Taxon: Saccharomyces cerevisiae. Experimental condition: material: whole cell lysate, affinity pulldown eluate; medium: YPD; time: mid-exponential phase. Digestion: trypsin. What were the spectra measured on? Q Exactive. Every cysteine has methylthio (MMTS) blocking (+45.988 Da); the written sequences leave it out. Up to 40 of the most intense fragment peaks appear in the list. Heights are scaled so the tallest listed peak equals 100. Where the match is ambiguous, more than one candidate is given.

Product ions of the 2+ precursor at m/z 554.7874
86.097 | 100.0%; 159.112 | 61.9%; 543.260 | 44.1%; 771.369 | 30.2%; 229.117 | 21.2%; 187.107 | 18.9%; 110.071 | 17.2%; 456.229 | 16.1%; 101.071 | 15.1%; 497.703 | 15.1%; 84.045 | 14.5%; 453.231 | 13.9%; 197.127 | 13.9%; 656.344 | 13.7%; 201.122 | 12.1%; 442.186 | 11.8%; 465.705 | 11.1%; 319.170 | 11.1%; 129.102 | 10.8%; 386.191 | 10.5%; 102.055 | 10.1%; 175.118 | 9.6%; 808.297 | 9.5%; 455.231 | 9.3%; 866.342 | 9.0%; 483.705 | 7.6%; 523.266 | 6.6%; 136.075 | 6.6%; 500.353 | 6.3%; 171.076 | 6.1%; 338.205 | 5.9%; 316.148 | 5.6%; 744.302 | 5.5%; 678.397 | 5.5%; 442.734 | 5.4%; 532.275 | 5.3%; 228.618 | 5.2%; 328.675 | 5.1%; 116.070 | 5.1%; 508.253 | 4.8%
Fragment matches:
86.097  Imm-L/I
543.260  y5
771.369  y7
229.117  internal-ID
110.071  Imm-H
456.229  y4
101.071  Imm-Q
84.045  a1
453.231  b4
197.127  a2
656.344  y6
201.122  internal-IS
319.170  y3
386.191  y7^2+
175.118  y1
338.205  b3
316.148  internal-DIS
442.734  y8^2+
328.675  y6^2+
Interpretation: (pyro)-QIIDISHGSR
Estimated probability: 90%
Modified residues: cyclisation to pyroglutamate on the N-terminus | Elemental formula: C47H77N15O16 | Calculated monoisotopic mass: 1107.5673 Da | Error: -6.3 ppm | Share of listed intensity explained: 61% | Bonds covered: 7 of 9 | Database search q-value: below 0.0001 | Taxon: Saccharomyces cerevisiae | Residues the ladder does not order: Q1-I2, G8-S9